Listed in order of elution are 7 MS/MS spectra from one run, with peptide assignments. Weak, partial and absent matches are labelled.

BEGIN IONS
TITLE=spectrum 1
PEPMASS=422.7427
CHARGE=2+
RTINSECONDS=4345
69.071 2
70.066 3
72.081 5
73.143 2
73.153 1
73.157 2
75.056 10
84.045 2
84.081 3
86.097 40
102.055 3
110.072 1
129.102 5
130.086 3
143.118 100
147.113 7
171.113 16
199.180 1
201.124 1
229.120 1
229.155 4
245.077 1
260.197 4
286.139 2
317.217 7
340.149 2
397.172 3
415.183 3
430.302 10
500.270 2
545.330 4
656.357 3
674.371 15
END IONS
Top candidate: GIEDLGLK
Confidence: 65%
Other contenders: GLEDLGIK, 35%
The sequence fits with Ile and with Leu.
Observed mass: 843.471 Da
Peak annotations, taking the likeliest candidate:
147.113	y1
260.197	y2
317.217	y3
430.302	y4
545.330	y5
674.371	y6
171.113	b2
415.183	b4
129.102	y1-H2O
130.086	y1-NH3
656.357	y6-H2O
397.172	b4-H2O
143.118	a2
201.124	int. DL-CO
229.120	int. DL
245.077	int. ED
286.139	int. DLG
84.045	immonium E-H2O
84.081	immonium K-NH3
86.097	immonium L/I
102.055	immonium E

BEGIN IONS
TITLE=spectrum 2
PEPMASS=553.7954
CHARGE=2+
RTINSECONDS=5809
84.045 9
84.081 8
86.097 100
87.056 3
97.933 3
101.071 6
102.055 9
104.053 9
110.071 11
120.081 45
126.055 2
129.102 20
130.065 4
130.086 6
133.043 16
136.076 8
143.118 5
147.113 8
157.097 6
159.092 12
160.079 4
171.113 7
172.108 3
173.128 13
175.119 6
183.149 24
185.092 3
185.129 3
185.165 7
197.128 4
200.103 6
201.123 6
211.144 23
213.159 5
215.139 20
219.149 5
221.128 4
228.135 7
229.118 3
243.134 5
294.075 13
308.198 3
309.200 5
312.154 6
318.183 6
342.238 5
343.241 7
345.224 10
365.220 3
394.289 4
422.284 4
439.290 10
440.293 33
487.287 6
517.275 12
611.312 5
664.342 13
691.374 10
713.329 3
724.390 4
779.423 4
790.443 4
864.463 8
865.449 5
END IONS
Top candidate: ELSLFGDGIR
Confidence: 99%
Modified residues: none
Calculated monoisotopic mass: 1105.5768 Da
Matched intensity: 38%
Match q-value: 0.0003
Species: Nematostella vectensis
Observed mass: 1105.576 Da
Peak annotations:
175.119	y1
345.224	y3
517.275	y5
664.342	y6
864.463	y8
243.134	b2
312.154	b3-H2O
102.055	a1
215.139	a2
84.045	immonium E-H2O
86.097	immonium L/I
120.081	immonium F
Probable second peptide in the scan: IGFVGFPSVGK [z=2] - y1 147.113, b2 171.113, b3 318.183, y5 487.287, y7 691.374, y8 790.443

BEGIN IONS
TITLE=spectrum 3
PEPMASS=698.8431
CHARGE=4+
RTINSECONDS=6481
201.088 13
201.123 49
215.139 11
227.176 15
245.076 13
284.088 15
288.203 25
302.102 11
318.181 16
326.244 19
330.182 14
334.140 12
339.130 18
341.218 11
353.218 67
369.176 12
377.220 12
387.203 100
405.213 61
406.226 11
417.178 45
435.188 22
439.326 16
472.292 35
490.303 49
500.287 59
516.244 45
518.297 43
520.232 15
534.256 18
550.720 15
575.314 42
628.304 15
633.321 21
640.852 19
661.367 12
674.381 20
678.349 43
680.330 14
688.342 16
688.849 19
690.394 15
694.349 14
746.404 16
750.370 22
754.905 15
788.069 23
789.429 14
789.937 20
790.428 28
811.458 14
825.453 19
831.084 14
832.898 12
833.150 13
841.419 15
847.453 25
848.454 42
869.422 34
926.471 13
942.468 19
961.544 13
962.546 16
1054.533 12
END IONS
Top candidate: IKHC(+57.02)DDDESLAEVAAEALHNSVGALK
Confidence: 60%
Observed mass: 2791.343 Da
Peak annotations:
825.453	y8
640.852	y13^2+
690.394	y14^2+
754.905	y15^2+
790.428	y16^2+
550.720	b9^2+
746.404	y15-NH3^2+
694.349	precursor-H2O^4+

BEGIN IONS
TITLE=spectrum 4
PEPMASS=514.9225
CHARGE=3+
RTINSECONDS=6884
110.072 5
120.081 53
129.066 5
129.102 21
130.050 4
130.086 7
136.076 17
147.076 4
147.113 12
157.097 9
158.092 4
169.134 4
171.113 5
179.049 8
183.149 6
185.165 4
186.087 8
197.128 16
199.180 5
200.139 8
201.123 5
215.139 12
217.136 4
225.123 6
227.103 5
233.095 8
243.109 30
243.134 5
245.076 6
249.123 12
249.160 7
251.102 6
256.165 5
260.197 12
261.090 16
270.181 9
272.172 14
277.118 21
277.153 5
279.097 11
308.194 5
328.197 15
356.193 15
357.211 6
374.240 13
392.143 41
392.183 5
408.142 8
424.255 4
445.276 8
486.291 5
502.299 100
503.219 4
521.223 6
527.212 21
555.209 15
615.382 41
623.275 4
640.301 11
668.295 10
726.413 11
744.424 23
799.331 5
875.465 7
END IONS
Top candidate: FEDYIMEIGANIK
Confidence: 99%
Modified residues: none
Calculated monoisotopic mass: 1541.7436 Da
Matched intensity: 81%
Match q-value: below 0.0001
Species: Nematostella vectensis
Observed mass: 1541.746 Da
Peak annotations:
147.113	y1
260.197	y2
374.240	y3
445.276	y4
502.299	y5
615.382	y6
308.194	y6^2+
744.424	y7
875.465	y8
277.118	b2
392.143	b3
555.209	b4
668.295	b5
799.331	b6
129.102	y1-H2O
130.086	y1-NH3
357.211	y3-NH3
726.413	y7-H2O
249.123	a2
527.212	a4
640.301	a5
129.066	int. GA
158.092	int. AN-CO
171.113	int. IG
186.087	int. AN
215.139	int. EI-CO
225.123	int. EI-H2O
233.095	int. ME-CO
243.109	int. GAN
243.134	int. EI
245.076	int. ED
249.160	int. YI-CO
251.102	int. DY-CO
261.090	int. ME
277.153	int. YI
279.097	int. DY
356.193	int. IGAN
392.183	int. DYI
408.142	int. EDY
521.223	int. EDYI
120.081	immonium F
136.076	immonium Y

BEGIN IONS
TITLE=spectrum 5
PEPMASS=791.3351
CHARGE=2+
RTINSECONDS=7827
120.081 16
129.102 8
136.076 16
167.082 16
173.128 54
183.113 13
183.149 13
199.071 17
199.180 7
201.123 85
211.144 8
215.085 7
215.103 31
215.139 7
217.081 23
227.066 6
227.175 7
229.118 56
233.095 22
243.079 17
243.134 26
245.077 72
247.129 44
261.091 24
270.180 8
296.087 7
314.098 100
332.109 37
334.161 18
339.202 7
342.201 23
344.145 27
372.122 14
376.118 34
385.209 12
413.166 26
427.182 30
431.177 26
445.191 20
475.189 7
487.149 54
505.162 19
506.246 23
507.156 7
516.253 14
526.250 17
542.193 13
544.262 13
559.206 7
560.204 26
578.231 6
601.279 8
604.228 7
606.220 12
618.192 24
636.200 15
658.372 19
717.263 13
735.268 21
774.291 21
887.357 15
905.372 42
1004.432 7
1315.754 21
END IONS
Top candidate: EMEDMVGLVDESID
Confidence: 99%
Modified residues: none
Calculated monoisotopic mass: 1580.6586 Da
Matched intensity: 49%
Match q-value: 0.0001
Species: Nematostella vectensis
Observed mass: 1580.656 Da
Peak annotations:
247.129	y2
334.161	y3
578.231	y5
261.091	b2
505.162	b4
636.200	b5
735.268	b6
905.372	b8
1004.432	b9
229.118	y2-H2O
445.191	y4-H2O
243.079	b2-H2O
372.122	b3-H2O
487.149	b4-H2O
618.192	b5-H2O
717.263	b6-H2O
887.357	b8-H2O
233.095	a2
270.180	int. VGL
314.098	int. DES-H2O
332.109	int. DES
344.145	int. VDE
376.118	int. MED
385.209	int. GLVD
431.177	int. VDES
475.189	int. EDMV
507.156	int. MEDM

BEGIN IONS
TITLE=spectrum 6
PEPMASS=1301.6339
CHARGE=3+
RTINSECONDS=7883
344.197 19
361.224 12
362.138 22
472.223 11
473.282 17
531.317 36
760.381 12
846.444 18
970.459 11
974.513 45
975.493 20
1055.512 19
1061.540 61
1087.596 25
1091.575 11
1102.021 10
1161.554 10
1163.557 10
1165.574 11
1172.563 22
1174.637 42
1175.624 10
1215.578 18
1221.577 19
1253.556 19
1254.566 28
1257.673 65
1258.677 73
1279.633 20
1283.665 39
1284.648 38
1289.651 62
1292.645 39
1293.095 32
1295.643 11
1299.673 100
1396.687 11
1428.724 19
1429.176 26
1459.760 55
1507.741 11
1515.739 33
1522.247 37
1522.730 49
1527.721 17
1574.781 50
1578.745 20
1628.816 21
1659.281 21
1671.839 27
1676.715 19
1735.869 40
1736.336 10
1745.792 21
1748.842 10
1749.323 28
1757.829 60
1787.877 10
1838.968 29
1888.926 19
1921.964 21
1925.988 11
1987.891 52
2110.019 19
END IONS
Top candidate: GIAFPTC(+57.02)ISVNNC(+57.02)VC(+57.02)HFSPLLSEPDITLNDGDLVK
Confidence: 90%
Modified residues: carbamidomethylation on C7, carbamidomethylation on C13 and carbamidomethylation on C15
Calculated monoisotopic mass: 3901.8689 Da
Matched intensity: 31%
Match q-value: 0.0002
Species: Nematostella vectensis
Observed mass: 3901.880 Da
Peak annotations:
531.317	y5
760.381	y7
974.513	y9
1087.596	y10
1299.673	y12
1428.724	y13
1515.739	y14
1628.816	y15
1838.968	y17
1925.988	y18
1429.176	y25^2+
1522.247	y27^2+
1578.745	y28^2+
1757.829	y31^2+
1748.842	y31-H2O^2+
1749.323	y31-NH3^2+
1676.715	b15-NH3
1295.643	precursor-H2O^3+
472.223	int. PTC(+57.02)I

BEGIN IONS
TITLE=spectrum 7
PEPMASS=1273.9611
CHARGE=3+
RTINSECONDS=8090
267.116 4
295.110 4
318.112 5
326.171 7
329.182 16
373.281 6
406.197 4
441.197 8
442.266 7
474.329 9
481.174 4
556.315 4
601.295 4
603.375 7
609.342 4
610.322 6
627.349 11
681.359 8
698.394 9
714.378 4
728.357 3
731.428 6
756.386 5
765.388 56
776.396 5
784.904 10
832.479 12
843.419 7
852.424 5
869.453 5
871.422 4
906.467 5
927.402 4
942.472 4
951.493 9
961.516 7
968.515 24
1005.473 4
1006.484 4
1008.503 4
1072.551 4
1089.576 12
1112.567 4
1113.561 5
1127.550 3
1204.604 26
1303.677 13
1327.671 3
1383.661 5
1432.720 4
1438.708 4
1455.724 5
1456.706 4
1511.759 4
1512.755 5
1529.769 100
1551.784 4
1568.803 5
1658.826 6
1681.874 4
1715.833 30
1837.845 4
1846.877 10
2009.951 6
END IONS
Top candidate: SQLLNAAGNVGSSGAQLLEYMGEPEVDQETQETLLK
Confidence: 99%
Modified residues: none
Calculated monoisotopic mass: 3818.8520 Da
Matched intensity: 86%
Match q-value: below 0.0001
Species: Nematostella vectensis
Observed mass: 3818.861 Da
Peak annotations:
373.281	y3
474.329	y4
603.375	y5
731.428	y6
832.479	y7
961.516	y8
1089.576	y9
1204.604	y10
1303.677	y11
1432.720	y12
1529.769	y13
765.388	y13^2+
1658.826	y14
1715.833	y15
1846.877	y16
2009.951	y17
1005.473	y17^2+
329.182	b3
442.266	b4
556.315	b5
627.349	b6
869.453	b9
968.515	b10
1112.567	b12
1327.671	b15
1455.724	b16
1568.803	b17
1681.874	b18
1072.551	y9-NH3
1511.759	y13-H2O
1512.755	y13-NH3
756.386	y13-H2O^2+
609.342	b6-H2O
610.322	b6-NH3
681.359	b7-NH3
852.424	b9-NH3
951.493	b10-NH3
1008.503	b11-NH3
1438.708	b16-NH3
1551.784	b17-NH3
267.116	int. YM-CO
295.110	int. YM
318.112	int. MGE
326.171	int. PEV
406.197	int. LEY
441.197	int. PEVD
481.174	int. EYMG
1113.561	b12 iso1

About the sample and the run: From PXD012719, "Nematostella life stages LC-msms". Sample organism: Nematostella vectensis. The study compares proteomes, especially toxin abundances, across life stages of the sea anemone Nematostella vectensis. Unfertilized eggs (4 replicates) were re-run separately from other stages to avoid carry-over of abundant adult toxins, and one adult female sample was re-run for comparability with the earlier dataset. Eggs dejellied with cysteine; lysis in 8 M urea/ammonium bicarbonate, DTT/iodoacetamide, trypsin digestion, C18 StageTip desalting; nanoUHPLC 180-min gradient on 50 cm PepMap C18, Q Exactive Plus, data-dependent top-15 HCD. The protease used was trypsin. The fragments were produced by HCD.